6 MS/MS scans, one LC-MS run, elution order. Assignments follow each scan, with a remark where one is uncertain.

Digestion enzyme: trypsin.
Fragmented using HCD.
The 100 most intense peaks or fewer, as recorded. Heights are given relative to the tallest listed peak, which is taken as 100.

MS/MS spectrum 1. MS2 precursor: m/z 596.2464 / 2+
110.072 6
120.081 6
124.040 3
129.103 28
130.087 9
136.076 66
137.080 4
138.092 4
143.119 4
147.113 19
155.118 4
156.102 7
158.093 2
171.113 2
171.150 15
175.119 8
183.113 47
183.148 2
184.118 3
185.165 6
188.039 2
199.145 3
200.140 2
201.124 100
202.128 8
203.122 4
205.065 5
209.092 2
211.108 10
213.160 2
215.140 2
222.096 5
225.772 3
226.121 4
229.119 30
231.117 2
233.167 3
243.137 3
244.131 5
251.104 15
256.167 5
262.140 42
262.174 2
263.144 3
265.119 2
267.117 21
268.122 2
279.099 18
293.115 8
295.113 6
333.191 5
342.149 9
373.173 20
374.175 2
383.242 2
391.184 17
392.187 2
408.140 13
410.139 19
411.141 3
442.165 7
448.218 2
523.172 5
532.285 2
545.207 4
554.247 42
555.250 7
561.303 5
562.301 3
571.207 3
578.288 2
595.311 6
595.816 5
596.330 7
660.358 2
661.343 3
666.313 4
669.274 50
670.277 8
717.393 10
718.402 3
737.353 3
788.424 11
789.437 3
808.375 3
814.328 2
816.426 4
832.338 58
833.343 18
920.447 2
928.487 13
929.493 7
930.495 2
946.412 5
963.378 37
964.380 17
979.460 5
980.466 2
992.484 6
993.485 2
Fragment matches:
m/z 147.113: y1
m/z 262.140: y2
m/z 391.184: y3
m/z 554.247: y4
m/z 669.274: y5
m/z 832.338: y6
m/z 963.378: y7
m/z 229.119: b2
m/z 129.103: y1-H2O
m/z 130.087: y1-NH3
m/z 244.131: y2-H2O
m/z 373.173: y3-H2O
m/z 814.328: y6-H2O
m/z 211.108: b2-H2O
m/z 342.149: b3-H2O
m/z 201.124: a2
m/z 203.122: int(VM-CO)
m/z 231.117: int(VM)
m/z 251.104: int(YD-CO)
m/z 265.119: int(YE-CO)
m/z 267.117: int(MY-CO)
m/z 279.099: int(YD)
m/z 293.115: int(YE)
m/z 295.113: int(MY)
m/z 408.140: int(DYE)
m/z 410.139: int(MYD)
m/z 442.165: int(YDY)
m/z 523.172: int(DYED)
m/z 571.207: int(YDYE)
m/z 136.076: imm. Y
m/z 137.080: imm. Y 13C
m/z 202.128: a2 13C
m/z 263.144: y2 13C
m/z 268.122: int(MY-CO) 13C
m/z 374.175: y3-H2O 13C
m/z 392.187: y3 13C
m/z 411.141: int(MYD) 13C
m/z 555.250: y4 13C
m/z 670.277: y5 13C
m/z 833.343: y6 13C
m/z 964.380: y7 13C
Peptide call: EVMYDYEDK, probability 99%
Mass error: -1.6 ppm | Precursor neutral mass: 1190.478 Da

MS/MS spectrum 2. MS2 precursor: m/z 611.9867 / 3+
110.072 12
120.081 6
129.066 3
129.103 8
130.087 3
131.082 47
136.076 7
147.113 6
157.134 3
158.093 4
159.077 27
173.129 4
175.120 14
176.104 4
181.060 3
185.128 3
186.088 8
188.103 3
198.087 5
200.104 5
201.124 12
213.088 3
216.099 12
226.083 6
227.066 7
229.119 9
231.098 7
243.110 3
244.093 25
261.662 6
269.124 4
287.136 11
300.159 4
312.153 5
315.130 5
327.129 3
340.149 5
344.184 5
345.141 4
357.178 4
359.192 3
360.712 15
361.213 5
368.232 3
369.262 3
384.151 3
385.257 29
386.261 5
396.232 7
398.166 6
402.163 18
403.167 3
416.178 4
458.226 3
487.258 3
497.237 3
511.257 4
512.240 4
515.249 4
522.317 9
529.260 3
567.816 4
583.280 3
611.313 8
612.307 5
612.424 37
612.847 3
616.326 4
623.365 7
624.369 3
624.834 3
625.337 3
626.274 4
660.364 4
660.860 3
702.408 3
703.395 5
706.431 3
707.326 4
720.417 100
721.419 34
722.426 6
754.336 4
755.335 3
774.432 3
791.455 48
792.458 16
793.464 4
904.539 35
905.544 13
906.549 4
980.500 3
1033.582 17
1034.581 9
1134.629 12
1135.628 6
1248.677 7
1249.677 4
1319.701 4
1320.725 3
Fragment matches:
m/z 175.120: y1
m/z 385.257: y3
m/z 522.317: y4
m/z 261.662: y4(2+)
m/z 623.365: y5
m/z 720.417: y6
m/z 360.712: y6(2+)
m/z 791.455: y7
m/z 396.232: y7(2+)
m/z 904.539: y8
m/z 1033.582: y9
m/z 1134.629: y10
m/z 567.816: y10(2+)
m/z 1248.677: y11
m/z 624.834: y11(2+)
m/z 1319.701: y12
m/z 660.364: y12(2+)
m/z 159.077: b2
m/z 287.136: b3
m/z 402.163: b4
m/z 515.249: b5
m/z 158.093: y1-NH3
m/z 368.232: y3-NH3
m/z 702.408: y6-H2O
m/z 703.395: y6-NH3
m/z 774.432: y7-NH3
m/z 616.326: y11-NH3(2+)
m/z 269.124: b3-H2O
m/z 384.151: b4-H2O
m/z 497.237: b5-H2O
m/z 131.082: a2
m/z 157.134: int(IA-CO)
m/z 185.128: int(IA)
m/z 186.088: int(AN)
m/z 188.103: int(NT-CO)
m/z 198.087: int(NT-H2O)
m/z 200.104: int(AQ)
m/z 201.124: int(DI-CO)
m/z 213.088: int(TE-H2O)
m/z 216.099: int(NT)
m/z 229.119: int(DI)
m/z 231.098: int(TE)
m/z 244.093: int(QD)
m/z 300.159: int(DIA)
m/z 315.130: int(AQD)
m/z 327.129: int(NTE-H2O)
m/z 344.184: int(TEL)
m/z 345.141: int(NTE)
m/z 357.178: int(QDI)
m/z 416.178: int(ANTE)
m/z 458.226: int(NTEL)
m/z 110.072: imm. H
m/z 361.213: y6(2+) 13C
m/z 386.261: y3 13C
m/z 403.167: b4 13C
m/z 624.369: y5 13C
m/z 625.337: y11(2+) 13C
m/z 660.860: y12(2+) 13C
m/z 721.419: y6 13C
m/z 722.426: y6 13C2
m/z 792.458: y7 13C
m/z 793.464: y7 13C2
m/z 905.544: y8 13C
m/z 906.549: y8 13C2
m/z 1034.581: y9 13C
m/z 1135.628: y10 13C
m/z 1249.677: y11 13C
Peptide call: SAQDIANTELAPTHPIR, probability 99%
Mass error: +0.1 ppm | Precursor neutral mass: 1832.938 Da

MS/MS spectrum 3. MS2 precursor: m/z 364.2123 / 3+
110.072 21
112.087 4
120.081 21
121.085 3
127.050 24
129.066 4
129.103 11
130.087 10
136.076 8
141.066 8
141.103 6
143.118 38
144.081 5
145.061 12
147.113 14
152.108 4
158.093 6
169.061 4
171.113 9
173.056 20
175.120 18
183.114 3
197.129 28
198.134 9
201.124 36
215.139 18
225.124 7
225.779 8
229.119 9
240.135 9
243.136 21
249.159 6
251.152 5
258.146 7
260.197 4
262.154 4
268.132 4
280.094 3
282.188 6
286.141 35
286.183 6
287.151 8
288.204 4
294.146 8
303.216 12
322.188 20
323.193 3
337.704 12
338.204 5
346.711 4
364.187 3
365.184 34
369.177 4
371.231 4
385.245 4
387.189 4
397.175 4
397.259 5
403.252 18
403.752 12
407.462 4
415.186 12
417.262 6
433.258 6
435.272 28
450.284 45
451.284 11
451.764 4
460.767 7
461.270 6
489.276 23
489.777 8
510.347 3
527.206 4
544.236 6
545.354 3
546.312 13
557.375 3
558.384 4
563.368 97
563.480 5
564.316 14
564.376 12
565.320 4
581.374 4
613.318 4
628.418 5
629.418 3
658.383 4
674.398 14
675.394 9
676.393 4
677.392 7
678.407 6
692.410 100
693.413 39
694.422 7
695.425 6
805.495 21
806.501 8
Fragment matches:
m/z 147.113: y1
m/z 303.216: y2
m/z 450.284: y3
m/z 563.368: y4
m/z 282.188: y4(2+)
m/z 692.410: y5
m/z 346.711: y5(2+)
m/z 805.495: y6
m/z 403.252: y6(2+)
m/z 460.767: y7(2+)
m/z 489.276: y8(2+)
m/z 171.113: b2
m/z 286.141: b3
m/z 129.103: y1-H2O
m/z 130.087: y1-NH3
m/z 433.258: y3-NH3
m/z 545.354: y4-H2O
m/z 674.398: y5-H2O
m/z 337.704: y5-H2O(2+)
m/z 451.764: y7-H2O(2+)
m/z 268.132: b3-H2O
m/z 143.118: a2
m/z 258.146: a3
m/z 145.061: int(GD-CO)
m/z 173.056: int(GD)
m/z 201.124: int(DL-CO)
m/z 215.139: int(LE-CO)
m/z 225.124: int(LE-H2O)
m/z 229.119: int(DL)
m/z 243.136: int(LE)
m/z 415.186: int(GDLE)
m/z 417.262: int(LFR)
m/z 112.087: imm. R-NH3
m/z 120.081: imm. F
m/z 121.085: imm. F 13C
m/z 338.204: y5-H2O(2+) 13C
m/z 403.752: y6(2+) 13C
m/z 451.284: y3 13C
m/z 461.270: y7(2+) 13C
m/z 489.777: y8(2+) 13C
m/z 564.376: y4 13C
m/z 693.413: y5 13C
m/z 694.422: y5 13C2
m/z 806.501: y6 13C
Peptide call: IGDLELFRK, probability 99%
Mass error: -2.9 ppm | Precursor neutral mass: 1089.615 Da

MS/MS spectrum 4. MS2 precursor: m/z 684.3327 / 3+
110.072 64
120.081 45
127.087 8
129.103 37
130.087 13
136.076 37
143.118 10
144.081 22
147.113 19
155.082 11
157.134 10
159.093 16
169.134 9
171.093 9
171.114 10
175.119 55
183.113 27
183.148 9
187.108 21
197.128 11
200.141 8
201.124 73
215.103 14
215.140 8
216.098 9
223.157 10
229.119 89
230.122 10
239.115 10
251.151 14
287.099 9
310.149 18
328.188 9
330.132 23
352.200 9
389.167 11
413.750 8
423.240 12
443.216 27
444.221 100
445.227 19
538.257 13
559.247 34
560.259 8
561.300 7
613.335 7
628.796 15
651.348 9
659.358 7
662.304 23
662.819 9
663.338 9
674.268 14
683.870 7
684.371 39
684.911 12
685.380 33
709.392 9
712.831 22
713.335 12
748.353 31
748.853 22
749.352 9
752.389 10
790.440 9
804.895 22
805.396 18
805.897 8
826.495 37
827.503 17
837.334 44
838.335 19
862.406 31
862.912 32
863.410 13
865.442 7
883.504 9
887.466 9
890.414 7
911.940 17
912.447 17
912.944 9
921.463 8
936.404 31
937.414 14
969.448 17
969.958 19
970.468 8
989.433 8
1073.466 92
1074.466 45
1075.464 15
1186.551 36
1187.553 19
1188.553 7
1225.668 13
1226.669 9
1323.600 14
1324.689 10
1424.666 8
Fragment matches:
m/z 175.119: y1
m/z 444.221: y4
m/z 559.247: y5
m/z 674.268: y6
m/z 837.334: y7
m/z 936.404: y8
m/z 1073.466: y9
m/z 1186.551: y10
m/z 1323.600: y11
m/z 662.304: y11(2+)
m/z 1424.666: y12
m/z 712.831: y12(2+)
m/z 748.353: y13(2+)
m/z 804.895: y14(2+)
m/z 862.406: y15(2+)
m/z 911.940: y16(2+)
m/z 969.448: y17(2+)
m/z 229.119: b2
m/z 328.188: b3
m/z 443.216: b4
m/z 865.442: b8
m/z 201.124: a2
m/z 127.087: int(GP-CO)
m/z 155.082: int(GP)
m/z 187.108: int(DV-CO)
m/z 215.103: int(DV)
m/z 223.157: int(HI-CO)
m/z 239.115: int(TH)
m/z 251.151: int(HI)
m/z 310.149: int(ATH)
m/z 330.132: int(DVD)
m/z 352.200: int(THI)
m/z 110.072: imm. H
m/z 136.076: imm. Y
m/z 230.122: b2 13C
m/z 445.227: y4 13C
m/z 713.335: y12(2+) 13C
m/z 748.853: y13(2+) 13C
m/z 749.352: y13(2+) 13C2
m/z 805.396: y14(2+) 13C
m/z 805.897: y14(2+) 13C2
m/z 838.335: y7 13C
m/z 862.912: y15(2+) 13C
m/z 863.410: y15(2+) 13C2
m/z 912.447: y16(2+) 13C
m/z 912.944: y16(2+) 13C2
m/z 937.414: y8 13C
m/z 969.958: y17(2+) 13C
m/z 970.468: y17(2+) 13C2
m/z 1074.466: y9 13C
m/z 1075.464: y9 13C2
m/z 1187.553: y10 13C
m/z 1188.553: y10 13C2
Peptide call: LDVDIATHIHVYDDGPDR, probability 99%
Mass error: +0.3 ppm | Precursor neutral mass: 2049.976 Da

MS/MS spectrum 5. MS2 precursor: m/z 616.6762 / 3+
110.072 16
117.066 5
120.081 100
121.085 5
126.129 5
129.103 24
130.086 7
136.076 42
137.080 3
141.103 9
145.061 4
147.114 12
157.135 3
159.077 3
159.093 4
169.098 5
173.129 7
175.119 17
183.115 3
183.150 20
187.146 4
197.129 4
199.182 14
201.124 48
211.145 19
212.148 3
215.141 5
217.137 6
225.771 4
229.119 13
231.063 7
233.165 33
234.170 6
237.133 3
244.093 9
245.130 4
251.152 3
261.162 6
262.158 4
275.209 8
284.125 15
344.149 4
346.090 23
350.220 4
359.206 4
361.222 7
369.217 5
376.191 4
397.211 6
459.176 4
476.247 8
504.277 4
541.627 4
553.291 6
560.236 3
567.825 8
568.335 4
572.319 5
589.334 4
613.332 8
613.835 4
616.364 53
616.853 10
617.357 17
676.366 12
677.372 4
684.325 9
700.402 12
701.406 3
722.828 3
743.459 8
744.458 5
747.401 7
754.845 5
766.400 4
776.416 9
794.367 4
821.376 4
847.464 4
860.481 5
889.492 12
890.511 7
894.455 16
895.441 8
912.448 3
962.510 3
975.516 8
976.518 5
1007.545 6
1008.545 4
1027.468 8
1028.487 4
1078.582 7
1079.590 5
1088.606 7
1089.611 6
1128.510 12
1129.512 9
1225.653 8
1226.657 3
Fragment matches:
m/z 175.119: y1
m/z 359.206: y3
m/z 572.319: y5
m/z 766.400: y7
m/z 894.455: y9
m/z 1007.545: y10
m/z 504.277: y10(2+)
m/z 1078.582: y11
m/z 1225.653: y12
m/z 613.332: y12(2+)
m/z 199.182: a2
m/z 284.125: int(PAD)
m/z 376.191: int(DIF)
m/z 397.211: int(IPAD)
m/z 110.072: imm. H
m/z 120.081: imm. F
m/z 121.085: imm. F 13C
m/z 613.835: y12(2+) 13C
m/z 1008.545: y10 13C
m/z 1079.590: y11 13C
m/z 1226.657: y12 13C
Peptide call: LIPADIFAIGAGHVNPSR, probability 70%; LLPADIFAIGAGHVNPSR, probability 30%
Precursor neutral mass: 1847.007 Da
Likely co-fragmented peptide: GSYTIVHLDLASLDSVR/3 at m/z 615.99, with b2 145.061, y3 361.222, y4 476.247, y5 589.334, y6 676.366, y7 747.401, y9 975.516, y10 1088.606

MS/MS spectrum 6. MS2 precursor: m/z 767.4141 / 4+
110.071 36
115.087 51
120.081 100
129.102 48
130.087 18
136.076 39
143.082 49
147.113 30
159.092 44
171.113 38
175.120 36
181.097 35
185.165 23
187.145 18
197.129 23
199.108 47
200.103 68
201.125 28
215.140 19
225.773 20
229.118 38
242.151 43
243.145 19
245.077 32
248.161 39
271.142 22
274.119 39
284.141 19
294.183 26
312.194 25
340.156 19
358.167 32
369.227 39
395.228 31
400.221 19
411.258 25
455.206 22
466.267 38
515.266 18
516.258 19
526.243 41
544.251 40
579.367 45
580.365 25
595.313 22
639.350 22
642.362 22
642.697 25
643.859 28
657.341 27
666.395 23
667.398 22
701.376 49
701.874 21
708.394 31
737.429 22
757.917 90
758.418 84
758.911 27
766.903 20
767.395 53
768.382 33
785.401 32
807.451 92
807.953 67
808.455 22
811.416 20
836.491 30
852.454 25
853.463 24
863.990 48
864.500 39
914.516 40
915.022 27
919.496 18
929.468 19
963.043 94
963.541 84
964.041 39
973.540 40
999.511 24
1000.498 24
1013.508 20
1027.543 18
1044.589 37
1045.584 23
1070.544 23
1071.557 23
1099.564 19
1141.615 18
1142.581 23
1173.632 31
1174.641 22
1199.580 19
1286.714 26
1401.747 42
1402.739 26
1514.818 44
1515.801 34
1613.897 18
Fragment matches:
m/z 147.113: y1
m/z 248.161: y2
m/z 395.228: y3
m/z 466.267: y4
m/z 595.313: y5
m/z 708.394: y6
m/z 836.491: y7
m/z 973.540: y8
m/z 1044.589: y9
m/z 1173.632: y10
m/z 1286.714: y11
m/z 643.859: y11(2+)
m/z 1401.747: y12
m/z 701.376: y12(2+)
m/z 1514.818: y13
m/z 757.917: y13(2+)
m/z 1613.897: y14
m/z 807.451: y14(2+)
m/z 863.990: y15(2+)
m/z 914.516: y16(2+)
m/z 963.043: y17(2+)
m/z 642.362: y17(3+)
m/z 1141.615: y20(2+)
m/z 143.082: b2
m/z 200.103: b3
m/z 271.142: b4
m/z 358.167: b5
m/z 544.251: b6
m/z 657.341: b7
m/z 785.401: b8
m/z 1013.508: b10
m/z 129.102: y1-H2O
m/z 130.087: y1-NH3
m/z 1027.543: y9-NH3
m/z 340.156: b5-H2O
m/z 526.243: b6-H2O
m/z 115.087: a2
m/z 243.145: a4
m/z 516.258: a6
m/z 171.113: int(PT-CO)
m/z 181.097: int(PT-H2O)
m/z 187.145: int(TL-CO)
m/z 197.129: int(TL-H2O)
m/z 199.108: int(PT)
m/z 201.125: int(LD-CO)
m/z 215.140: int(TL)
m/z 229.118: int(LD)
m/z 242.151: int(IQ)
m/z 245.077: int(DE)
m/z 274.119: int(SW)
m/z 294.183: int(PTL-H2O)
m/z 312.194: int(PTL)
m/z 411.258: int(PTLV)
m/z 515.266: int(SWIQ)
m/z 110.071: imm. H
m/z 120.081: imm. F
m/z 159.092: imm. W
m/z 642.697: y17(3+) 13C
m/z 701.874: y12(2+) 13C
m/z 758.418: y13(2+) 13C
m/z 807.953: y14(2+) 13C
m/z 808.455: y14(2+) 13C2
m/z 915.022: y16(2+) 13C
m/z 963.541: y17(2+) 13C
m/z 964.041: y17(2+) 13C2
m/z 1045.584: y9 13C
m/z 1174.641: y10 13C
m/z 1402.739: y12 13C
Peptide call: AAGASWIQLDEPTLVLDLEAHKLEAFTK, probability 90%
Mass error: +6.5 ppm | Precursor neutral mass: 3065.627 Da
Likely co-fragmented peptide: KIDDVVEEAVEFADASPLPPR/3 at m/z 766.39, with y1 175.120, y3 369.227, y5 579.367, y6 666.395, y7 737.429, y8 852.454